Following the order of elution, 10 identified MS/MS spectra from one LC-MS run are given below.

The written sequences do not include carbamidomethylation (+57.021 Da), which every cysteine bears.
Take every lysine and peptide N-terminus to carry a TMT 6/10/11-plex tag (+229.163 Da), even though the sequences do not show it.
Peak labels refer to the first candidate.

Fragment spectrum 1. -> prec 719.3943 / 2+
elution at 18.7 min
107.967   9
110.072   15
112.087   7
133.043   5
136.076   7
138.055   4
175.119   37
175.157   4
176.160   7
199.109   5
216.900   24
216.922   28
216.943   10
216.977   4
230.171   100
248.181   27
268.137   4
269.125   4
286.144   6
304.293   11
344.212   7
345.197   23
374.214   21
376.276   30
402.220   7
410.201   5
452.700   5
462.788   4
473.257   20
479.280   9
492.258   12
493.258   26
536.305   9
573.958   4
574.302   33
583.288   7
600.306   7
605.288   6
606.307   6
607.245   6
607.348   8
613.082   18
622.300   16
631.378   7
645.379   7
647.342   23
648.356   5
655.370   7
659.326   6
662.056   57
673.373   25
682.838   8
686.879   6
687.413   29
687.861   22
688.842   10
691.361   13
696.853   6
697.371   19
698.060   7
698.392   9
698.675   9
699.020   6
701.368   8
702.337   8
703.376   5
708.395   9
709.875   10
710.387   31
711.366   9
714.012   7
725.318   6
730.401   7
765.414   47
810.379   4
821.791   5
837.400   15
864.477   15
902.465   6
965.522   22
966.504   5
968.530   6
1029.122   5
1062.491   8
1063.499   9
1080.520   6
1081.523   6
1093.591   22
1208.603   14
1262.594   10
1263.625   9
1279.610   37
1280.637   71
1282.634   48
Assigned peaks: [(376.276, "y1"), (536.305, "y2"), (607.348, "y3"), (708.395, "y4"), (765.414, "y5"), (864.477, "y6"), (965.522, "y7"), (1093.591, "y9"), (345.197, "b1"), (402.220, "b2"), (473.257, "b3"), (574.302, "b4"), (673.373, "b5"), (730.401, "b6"), (902.465, "b8"), (1062.491, "b9"), (691.361, "y4-NH3"), (655.370, "b5-H2O"), (645.379, "a5"), (710.387, "precursor-H2O++"), (133.043, "Imm-C(cam)"), (230.171, "whole tag"), (1063.499, "b9 isotope")]
Candidate: DGATVGTACK
Est. probability: 99%

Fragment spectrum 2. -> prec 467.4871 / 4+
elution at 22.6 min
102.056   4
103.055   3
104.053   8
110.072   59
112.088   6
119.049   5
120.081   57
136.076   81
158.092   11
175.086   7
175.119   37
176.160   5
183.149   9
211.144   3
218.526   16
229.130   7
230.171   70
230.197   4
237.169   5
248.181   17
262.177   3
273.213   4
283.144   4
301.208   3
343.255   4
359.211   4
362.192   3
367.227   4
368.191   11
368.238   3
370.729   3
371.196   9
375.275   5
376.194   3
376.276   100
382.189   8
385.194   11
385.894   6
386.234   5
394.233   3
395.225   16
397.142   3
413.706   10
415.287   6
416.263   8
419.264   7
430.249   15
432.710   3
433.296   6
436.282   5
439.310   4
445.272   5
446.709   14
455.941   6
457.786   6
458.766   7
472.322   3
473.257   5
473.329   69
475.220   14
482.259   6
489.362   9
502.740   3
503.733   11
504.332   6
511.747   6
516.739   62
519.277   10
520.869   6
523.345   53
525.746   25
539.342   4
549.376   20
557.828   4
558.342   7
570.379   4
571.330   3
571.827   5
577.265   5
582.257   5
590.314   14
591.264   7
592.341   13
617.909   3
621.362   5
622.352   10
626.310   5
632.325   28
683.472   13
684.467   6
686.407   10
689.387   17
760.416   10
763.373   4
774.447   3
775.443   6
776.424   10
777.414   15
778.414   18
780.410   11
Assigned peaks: [(376.276, "y1"), (523.345, "y2"), (262.177, "y2++"), (686.407, "y3"), (367.227, "b1"), (482.259, "b2"), (626.310, "b4"), (763.373, "b5"), (382.189, "b5++"), (446.709, "b6++"), (475.220, "b7++"), (525.746, "b8++"), (591.264, "b9++"), (516.739, "b8-H2O++"), (582.257, "b9-H2O++"), (102.056, "Imm-E"), (104.053, "Imm-M"), (110.072, "Imm-H"), (120.081, "Imm-F"), (136.076, "Imm-Y"), (230.171, "whole tag")]
Candidate: HDGSHEGTMYFK
Est. probability: 99%

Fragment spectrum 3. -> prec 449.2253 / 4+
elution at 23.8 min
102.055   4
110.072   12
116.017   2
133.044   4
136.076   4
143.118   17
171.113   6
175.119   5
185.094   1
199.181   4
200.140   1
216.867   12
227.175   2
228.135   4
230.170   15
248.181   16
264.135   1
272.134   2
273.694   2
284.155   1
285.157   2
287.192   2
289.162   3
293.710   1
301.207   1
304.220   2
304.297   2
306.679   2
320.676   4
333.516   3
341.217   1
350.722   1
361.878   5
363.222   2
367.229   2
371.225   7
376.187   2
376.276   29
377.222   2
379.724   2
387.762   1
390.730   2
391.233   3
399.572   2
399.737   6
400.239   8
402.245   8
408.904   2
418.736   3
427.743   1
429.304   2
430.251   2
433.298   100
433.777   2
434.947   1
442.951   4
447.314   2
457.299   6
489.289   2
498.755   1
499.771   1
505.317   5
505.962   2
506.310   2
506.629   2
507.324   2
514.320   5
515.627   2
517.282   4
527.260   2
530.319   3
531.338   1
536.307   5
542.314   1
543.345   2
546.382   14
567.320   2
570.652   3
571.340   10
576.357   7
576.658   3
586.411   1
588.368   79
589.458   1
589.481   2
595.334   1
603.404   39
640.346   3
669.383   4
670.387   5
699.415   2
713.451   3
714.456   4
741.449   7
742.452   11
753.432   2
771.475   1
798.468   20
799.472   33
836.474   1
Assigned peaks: [(376.276, "y1"), (536.307, "y2"), (367.229, "b1"), (527.260, "b2"), (264.135, "b2++"), (640.346, "b3"), (320.676, "b3++"), (753.432, "b4"), (377.222, "b4++"), (427.743, "b5++"), (836.474, "b5-H2O"), (418.736, "b5-H2O++"), (498.755, "b6-H2O++"), (102.055, "Imm-E"), (110.072, "Imm-H"), (133.044, "Imm-C(cam)"), (230.170, "whole tag")]
Candidate: HCLLTCEDCK
Est. probability: 90%

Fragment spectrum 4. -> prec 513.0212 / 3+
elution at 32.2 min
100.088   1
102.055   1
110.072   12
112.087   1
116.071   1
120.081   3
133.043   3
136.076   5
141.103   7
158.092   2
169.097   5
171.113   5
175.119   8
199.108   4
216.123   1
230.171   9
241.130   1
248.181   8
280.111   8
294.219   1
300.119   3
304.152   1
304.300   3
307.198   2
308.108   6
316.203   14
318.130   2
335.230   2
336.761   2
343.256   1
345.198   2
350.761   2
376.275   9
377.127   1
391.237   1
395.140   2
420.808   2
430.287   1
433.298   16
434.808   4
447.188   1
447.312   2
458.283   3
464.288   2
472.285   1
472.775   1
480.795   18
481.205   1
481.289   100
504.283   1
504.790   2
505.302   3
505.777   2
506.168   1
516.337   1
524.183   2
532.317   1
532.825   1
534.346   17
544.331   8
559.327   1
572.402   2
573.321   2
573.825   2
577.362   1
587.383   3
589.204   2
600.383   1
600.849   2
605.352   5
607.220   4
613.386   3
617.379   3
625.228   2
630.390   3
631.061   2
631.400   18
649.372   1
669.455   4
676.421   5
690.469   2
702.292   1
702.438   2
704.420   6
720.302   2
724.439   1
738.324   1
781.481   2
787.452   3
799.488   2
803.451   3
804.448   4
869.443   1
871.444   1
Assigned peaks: [(376.275, "y1"), (572.402, "y3"), (669.455, "y4"), (335.230, "y4++"), (294.219, "b1++"), (350.761, "b2++"), (434.808, "b4++"), (230.171, "whole tag")]
Candidate: KLPAPPVK
Est. probability: 90%

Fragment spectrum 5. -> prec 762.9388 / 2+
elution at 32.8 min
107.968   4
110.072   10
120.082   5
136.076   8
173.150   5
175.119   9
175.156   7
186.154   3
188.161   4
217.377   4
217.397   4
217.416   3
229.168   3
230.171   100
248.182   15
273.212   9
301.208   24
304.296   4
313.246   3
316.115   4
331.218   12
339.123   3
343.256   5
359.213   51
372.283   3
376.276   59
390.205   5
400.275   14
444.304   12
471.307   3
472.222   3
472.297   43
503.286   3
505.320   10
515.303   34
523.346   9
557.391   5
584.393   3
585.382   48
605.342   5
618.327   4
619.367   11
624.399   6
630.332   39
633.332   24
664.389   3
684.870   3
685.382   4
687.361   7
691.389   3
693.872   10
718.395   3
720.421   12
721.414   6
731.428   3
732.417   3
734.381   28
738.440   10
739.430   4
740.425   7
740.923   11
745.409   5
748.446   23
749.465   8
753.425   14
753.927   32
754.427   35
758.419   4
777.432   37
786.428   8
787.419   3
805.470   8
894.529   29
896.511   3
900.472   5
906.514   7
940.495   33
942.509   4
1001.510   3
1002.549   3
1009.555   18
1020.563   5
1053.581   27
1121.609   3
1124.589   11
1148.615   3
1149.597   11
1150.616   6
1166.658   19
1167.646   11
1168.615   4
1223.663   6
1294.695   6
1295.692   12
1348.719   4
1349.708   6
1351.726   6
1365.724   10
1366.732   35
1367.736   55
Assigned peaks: [(376.276, "y1"), (505.320, "y2"), (619.367, "y3"), (777.432, "y5"), (940.495, "y6"), (1053.581, "y7"), (1166.658, "y8"), (359.213, "b1"), (472.297, "b2"), (585.382, "b3"), (748.446, "b4"), (805.470, "b5"), (906.514, "b6"), (1020.563, "b7"), (1149.597, "b8"), (1002.549, "b7-H2O"), (331.218, "a1"), (444.304, "a2"), (557.391, "a3"), (1121.609, "a8"), (753.927, "precursor-H2O++"), (754.427, "precursor-NH3++"), (136.076, "Imm-Y"), (230.171, "whole tag")]
Candidate: EILYGTNEK
Est. probability: 99%

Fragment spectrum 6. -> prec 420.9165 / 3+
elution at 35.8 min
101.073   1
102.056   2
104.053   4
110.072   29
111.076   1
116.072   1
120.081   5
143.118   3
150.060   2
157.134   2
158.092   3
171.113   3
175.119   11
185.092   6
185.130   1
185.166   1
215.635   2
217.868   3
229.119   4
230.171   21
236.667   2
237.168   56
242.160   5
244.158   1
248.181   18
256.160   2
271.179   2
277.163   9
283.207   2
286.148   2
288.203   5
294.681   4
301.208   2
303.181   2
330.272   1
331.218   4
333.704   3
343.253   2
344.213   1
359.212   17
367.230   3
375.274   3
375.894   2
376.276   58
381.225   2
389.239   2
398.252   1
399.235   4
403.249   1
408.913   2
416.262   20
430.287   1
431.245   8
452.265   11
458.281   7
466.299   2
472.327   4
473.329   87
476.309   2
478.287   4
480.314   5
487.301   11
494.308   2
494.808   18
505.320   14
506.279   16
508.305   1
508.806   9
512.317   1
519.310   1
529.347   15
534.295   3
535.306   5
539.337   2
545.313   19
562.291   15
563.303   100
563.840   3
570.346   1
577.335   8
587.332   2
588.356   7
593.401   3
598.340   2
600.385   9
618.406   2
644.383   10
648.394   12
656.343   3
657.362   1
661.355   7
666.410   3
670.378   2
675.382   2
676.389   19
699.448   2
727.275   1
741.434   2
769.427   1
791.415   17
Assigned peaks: [(175.119, "y1"), (303.181, "y2"), (416.262, "y3"), (487.301, "y4"), (600.385, "y5"), (699.448, "y6"), (344.213, "b1"), (431.245, "b2"), (562.291, "b3"), (661.355, "b4"), (158.092, "y1-NH3"), (286.148, "y2-NH3"), (398.252, "y3-H2O"), (399.235, "y3-NH3"), (403.249, "a2"), (534.295, "a3"), (101.073, "Imm-Q"), (104.053, "Imm-M"), (230.171, "whole tag")]
Candidate: NSMVLALQR
Est. probability: 90%

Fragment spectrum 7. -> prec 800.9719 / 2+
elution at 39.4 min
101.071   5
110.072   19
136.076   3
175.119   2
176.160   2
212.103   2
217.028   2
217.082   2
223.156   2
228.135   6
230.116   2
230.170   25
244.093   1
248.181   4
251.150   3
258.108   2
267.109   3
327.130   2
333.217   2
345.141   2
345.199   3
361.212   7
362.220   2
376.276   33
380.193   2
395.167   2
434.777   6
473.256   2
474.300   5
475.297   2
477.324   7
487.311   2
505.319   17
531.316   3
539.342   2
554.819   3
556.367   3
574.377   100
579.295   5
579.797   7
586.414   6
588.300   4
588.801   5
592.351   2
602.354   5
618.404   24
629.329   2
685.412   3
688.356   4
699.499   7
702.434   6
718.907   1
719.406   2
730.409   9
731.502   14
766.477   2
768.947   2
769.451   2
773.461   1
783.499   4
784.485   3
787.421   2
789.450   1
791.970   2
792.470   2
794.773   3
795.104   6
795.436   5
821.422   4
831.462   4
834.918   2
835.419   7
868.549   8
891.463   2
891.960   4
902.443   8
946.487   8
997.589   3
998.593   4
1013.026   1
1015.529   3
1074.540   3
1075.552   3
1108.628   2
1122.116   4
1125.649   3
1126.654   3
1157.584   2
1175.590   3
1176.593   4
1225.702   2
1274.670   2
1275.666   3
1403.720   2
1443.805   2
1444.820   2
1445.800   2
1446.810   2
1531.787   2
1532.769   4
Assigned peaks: [(376.276, "y1"), (586.414, "y3"), (699.499, "y4"), (345.199, "b1"), (473.256, "b2"), (688.356, "b5"), (787.421, "b6"), (902.443, "b7"), (1015.529, "b8"), (791.970, "precursor-H2O++"), (101.071, "Imm-Q"), (230.170, "whole tag"), (792.470, "precursor-H2O++ isotope")]
Candidate: DQSGAVDLPLK
Est. probability: 90%

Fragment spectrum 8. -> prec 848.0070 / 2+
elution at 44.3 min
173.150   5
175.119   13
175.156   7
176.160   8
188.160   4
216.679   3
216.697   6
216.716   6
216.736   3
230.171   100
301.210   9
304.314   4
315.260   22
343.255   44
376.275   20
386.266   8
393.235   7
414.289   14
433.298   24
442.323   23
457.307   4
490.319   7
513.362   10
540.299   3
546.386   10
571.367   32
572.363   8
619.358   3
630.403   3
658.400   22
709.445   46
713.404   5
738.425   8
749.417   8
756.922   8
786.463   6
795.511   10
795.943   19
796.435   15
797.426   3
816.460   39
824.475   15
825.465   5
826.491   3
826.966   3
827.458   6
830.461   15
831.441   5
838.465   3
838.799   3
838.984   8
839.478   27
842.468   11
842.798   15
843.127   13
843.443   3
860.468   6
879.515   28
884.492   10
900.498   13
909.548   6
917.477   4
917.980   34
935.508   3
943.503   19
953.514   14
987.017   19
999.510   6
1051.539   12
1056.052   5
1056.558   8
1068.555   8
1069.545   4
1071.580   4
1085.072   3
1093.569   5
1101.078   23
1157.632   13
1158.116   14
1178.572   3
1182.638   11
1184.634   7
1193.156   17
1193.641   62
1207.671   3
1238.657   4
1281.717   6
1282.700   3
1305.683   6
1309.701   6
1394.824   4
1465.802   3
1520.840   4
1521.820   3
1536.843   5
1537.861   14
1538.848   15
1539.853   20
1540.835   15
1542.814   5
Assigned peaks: [(175.119, "y1"), (795.511, "y7"), (909.548, "y8"), (1182.638, "y11"), (1281.717, "y12"), (1394.824, "y13"), (301.210, "b1"), (414.289, "b2"), (513.362, "b3"), (786.463, "b6"), (900.498, "b7"), (1207.671, "b10"), (838.984, "precursor-H2O++"), (839.478, "precursor-NH3++"), (230.171, "whole tag")]
Candidate: ALVGSENPPLTVIR
Est. probability: 90%
Probably mixed in: IVESPEFSKDEDYLGK, 3+, precursor 848.47. Ions: y1 376.275, y2 433.298, b2 442.323, y3 546.386, b3 571.367, b4 658.400, y4 709.445, y5 824.475, b6 884.492, y6 953.514

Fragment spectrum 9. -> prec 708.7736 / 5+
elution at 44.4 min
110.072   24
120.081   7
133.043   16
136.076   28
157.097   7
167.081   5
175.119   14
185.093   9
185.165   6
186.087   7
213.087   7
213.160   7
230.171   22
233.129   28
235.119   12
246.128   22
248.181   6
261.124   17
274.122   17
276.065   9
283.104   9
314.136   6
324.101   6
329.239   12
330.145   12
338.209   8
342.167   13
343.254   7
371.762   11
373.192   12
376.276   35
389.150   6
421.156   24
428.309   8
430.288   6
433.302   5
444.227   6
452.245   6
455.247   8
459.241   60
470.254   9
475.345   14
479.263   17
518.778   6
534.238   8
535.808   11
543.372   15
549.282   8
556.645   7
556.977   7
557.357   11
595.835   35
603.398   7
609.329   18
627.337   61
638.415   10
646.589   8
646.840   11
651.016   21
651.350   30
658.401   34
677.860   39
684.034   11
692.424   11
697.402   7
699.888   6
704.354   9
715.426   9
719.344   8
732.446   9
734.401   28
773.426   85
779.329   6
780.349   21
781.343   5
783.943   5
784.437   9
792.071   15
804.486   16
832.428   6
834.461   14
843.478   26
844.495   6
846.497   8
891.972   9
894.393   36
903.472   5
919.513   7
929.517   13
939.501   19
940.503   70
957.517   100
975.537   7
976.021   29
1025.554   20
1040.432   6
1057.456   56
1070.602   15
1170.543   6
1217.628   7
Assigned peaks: [(175.119, "y1"), (371.762, "y4++"), (609.329, "y8++"), (677.860, "y9++"), (452.245, "y9+++"), (734.401, "y10++"), (783.943, "y11++"), (834.461, "y12++"), (556.645, "y12+++"), (891.972, "y13++"), (940.503, "y14++"), (627.337, "y14+++"), (976.021, "y15++"), (651.016, "y15+++"), (1025.554, "y16++"), (684.034, "y16+++"), (329.239, "b1"), (428.309, "b2"), (557.357, "b3"), (658.401, "b4"), (773.426, "b5"), (957.517, "b7"), (1217.628, "b9"), (939.501, "b7-H2O"), (929.517, "a7"), (157.097, "PS-CO internal"), (167.081, "PS-H2O internal"), (185.093, "PS internal"), (185.165, "IV-CO internal"), (213.087, "DP internal"), (213.160, "IV internal"), (233.129, "PY-CO internal"), (246.128, "CI-CO internal"), (261.124, "PY internal"), (274.122, "CI internal"), (314.136, "TDP internal"), (324.101, "YC internal"), (373.192, "CIV internal"), (421.156, "PYC internal"), (444.227, "CIVA internal"), (534.238, "PYCI internal"), (110.072, "Imm-H"), (133.043, "Imm-C(cam)"), (136.076, "Imm-Y"), (230.171, "whole tag"), (556.977, "y12+++ isotope"), (651.350, "y15+++ isotope")]
Candidate: VVETDPSPYCIVAPDTVIHCEGEPIKR
Est. probability: 99%
Probably mixed in: LSLDGQNIYNACCTLR, 3+, precursor 709.69. Ions: b2 430.288, b3 543.372, y4 549.282, b5 715.426, y6 780.349, b6 843.478, y7 894.393, y8 1057.456, b8 1070.602, y9 1170.543

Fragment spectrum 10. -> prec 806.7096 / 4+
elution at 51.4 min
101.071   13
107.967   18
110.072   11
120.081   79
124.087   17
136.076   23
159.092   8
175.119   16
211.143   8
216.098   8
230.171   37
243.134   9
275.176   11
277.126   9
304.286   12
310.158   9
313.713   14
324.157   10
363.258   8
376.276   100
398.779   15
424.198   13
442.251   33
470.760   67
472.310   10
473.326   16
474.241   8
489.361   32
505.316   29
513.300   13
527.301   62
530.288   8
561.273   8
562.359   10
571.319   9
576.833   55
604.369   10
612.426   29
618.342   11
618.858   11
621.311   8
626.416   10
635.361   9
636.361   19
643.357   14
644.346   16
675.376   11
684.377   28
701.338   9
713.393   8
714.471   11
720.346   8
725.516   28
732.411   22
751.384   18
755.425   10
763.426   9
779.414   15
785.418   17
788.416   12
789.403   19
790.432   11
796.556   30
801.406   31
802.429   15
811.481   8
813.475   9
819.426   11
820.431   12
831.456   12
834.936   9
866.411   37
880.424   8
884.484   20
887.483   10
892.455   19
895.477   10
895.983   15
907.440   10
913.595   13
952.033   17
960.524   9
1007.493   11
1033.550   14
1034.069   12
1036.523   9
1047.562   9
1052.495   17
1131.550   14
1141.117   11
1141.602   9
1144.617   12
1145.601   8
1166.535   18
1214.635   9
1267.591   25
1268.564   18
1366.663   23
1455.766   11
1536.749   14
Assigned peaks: [(376.276, "y1"), (489.361, "y2"), (626.416, "y3"), (313.713, "y3++"), (1047.562, "y6"), (1144.617, "y7"), (831.456, "y9++"), (895.477, "y10++"), (952.033, "y11++"), (1033.550, "y12++"), (1141.117, "y14++"), (1214.635, "y15++"), (612.426, "b4"), (725.516, "b5"), (796.556, "b6"), (101.071, "Imm-Q"), (110.072, "Imm-H"), (120.081, "Imm-F"), (136.076, "Imm-Y"), (230.171, "whole tag"), (895.983, "y10++ isotope")]
Candidate: GLVLIAFSQYLQKCPYEEHIK
Est. probability: 99%
Probably mixed in: YPIEHGIITNWDDMEK, 3+, precursor 807.09. Ions: y2 505.316, y3 636.361, b4 732.411, y4 751.384, y5 866.411, y6 1052.495, y7 1166.535

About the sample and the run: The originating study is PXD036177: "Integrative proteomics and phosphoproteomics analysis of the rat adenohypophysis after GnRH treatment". The sample under study is from Rattus norvegicus. Recorded for this sample: material: adenohypophysis; multiplexed conditions: negative control and GnRH (gonadorelin) treated. Proteolytic enzyme: trypsin. Acquired on Q Exactive HF with HCD.